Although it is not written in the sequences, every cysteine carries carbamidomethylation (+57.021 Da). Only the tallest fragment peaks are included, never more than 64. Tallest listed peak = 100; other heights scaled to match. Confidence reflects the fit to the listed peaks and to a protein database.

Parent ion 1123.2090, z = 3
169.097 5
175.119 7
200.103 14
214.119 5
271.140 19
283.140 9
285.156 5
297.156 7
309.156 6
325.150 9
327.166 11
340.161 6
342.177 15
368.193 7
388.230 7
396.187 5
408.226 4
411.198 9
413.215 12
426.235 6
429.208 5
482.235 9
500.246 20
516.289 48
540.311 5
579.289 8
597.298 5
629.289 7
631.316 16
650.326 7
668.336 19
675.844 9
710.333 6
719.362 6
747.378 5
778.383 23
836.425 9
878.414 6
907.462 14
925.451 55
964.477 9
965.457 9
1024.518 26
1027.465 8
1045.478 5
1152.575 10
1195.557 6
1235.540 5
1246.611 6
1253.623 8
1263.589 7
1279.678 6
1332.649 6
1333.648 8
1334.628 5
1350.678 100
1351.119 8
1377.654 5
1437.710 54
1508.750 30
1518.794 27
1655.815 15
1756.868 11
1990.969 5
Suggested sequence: AQAAASPAPAAGPGQMSFTFASPTQVFFDGANVR [near certain]
Explained intensity: 83%
Bond coverage: 26 of 33
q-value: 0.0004
Observed mass: 3366.605 Da
Termini: one end was not made by the enzyme
Residues whose order the peaks leave open: A1-Q2, P9-A10, P13-Q15, S17-F18, G30-A31, N32-V33
Peak identities: 169.097 is PA internal, 175.119 is y1, 200.103 is b2, 214.119 is NV internal, 271.140 is b3, 283.140 is PGQ internal, 285.156 is ANV internal, 297.156 is PAAG internal, 309.156 is PTQ-H2O internal, 325.150 is b4-NH3, 327.166 is PTQ internal, 340.161 is GPGQ internal, 342.177 is b4, 388.230 is y3, 396.187 is b5-NH3, 408.226 is PAPAA internal, 413.215 is b5, 426.235 is PTQV internal, 482.235 is b6-H2O, 500.246 is b6, 516.289 is y5, 579.289 is b7-H2O, 597.298 is b7, 631.316 is y6, 650.326 is b8-H2O, 668.336 is b8, 675.844 is y12++, 719.362 is y13++, 747.378 is b9-H2O, 778.383 is y7, 836.425 is b10, 907.462 is b11, 925.451 is y8, 964.477 is b12, 1024.518 is y9, 1152.575 is y10, 1246.611 is b15, 1253.623 is y11, 1333.648 is y12-NH3, 1350.678 is y12, 1377.654 is b16, 1437.710 is y13, 1508.750 is y14, 1655.815 is y15, 1756.868 is y16, 1990.969 is y18

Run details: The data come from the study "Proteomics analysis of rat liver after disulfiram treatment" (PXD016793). Sample species: Rattus norvegicus. The study asks how long-term dietary disulfiram changes the liver proteome in relation to its anti-obesity effects. Male Sprague-Dawley rats were fed standard diet alone or supplemented with a low or high dose of disulfiram for 12 weeks (8 per group). Livers were analysed by label-free proteomics. Sample conditions: strain: Sprague-Dawley; material: liver; treatment: none (standard diet alone); dose: 0 mg/kg body weight; medium: standard diet; time: 12 weeks. Protein cleavage by trypsin. Instrument and fragmentation method: Q Exactive, HCD.